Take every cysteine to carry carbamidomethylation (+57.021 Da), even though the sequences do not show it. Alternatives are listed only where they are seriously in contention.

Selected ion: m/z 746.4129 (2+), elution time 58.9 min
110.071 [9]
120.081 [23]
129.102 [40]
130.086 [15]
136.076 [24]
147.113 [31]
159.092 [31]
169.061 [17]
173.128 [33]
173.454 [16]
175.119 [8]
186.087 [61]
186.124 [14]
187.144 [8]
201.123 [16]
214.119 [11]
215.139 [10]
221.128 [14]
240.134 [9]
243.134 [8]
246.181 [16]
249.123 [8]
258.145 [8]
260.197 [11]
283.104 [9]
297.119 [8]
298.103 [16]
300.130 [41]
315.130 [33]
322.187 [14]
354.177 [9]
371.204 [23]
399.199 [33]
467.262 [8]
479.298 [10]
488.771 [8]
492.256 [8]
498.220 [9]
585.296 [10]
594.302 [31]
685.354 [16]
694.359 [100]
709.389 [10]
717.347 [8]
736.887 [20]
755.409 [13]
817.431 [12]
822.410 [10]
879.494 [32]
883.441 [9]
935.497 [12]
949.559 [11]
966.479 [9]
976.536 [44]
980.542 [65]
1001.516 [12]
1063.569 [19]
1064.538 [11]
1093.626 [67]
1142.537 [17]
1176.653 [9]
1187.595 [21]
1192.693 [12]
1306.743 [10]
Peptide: GQNVITGLTEGFKK, 99%
Mods: none; Calculated mass: 1490.8093 Da; Share of listed intensity explained: 40%; Cleavages seen: 8 of 13; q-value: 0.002; Organism: Sulfurospirillum multivorans; Specificity: one end was not made by the enzyme; Order not fixed by the main ion series: G1-Q2, G7-L8, T9-E10, G11-K13
Peaks accounted for:
120.081 → imm F
129.102 → y1-H2O
130.086 → y1-NH3
147.113 → y1
169.061 → b2-NH3
186.087 → b2
283.104 → b3-NH3
300.130 → b3
371.204 → a4
399.199 → b4
479.298 → y4
709.389 → y6
879.494 → y8
980.542 → y9
1093.626 → y10
1192.693 → y11
1306.743 → y12

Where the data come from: Species in the dataset: Sulfurospirillum multivorans and Sulfurospirillum cavolei NBRC 109482. The enzyme used for digestion was trypsin. Spectra were acquired by HCD fragmentation; the instrument was Orbitrap Fusion.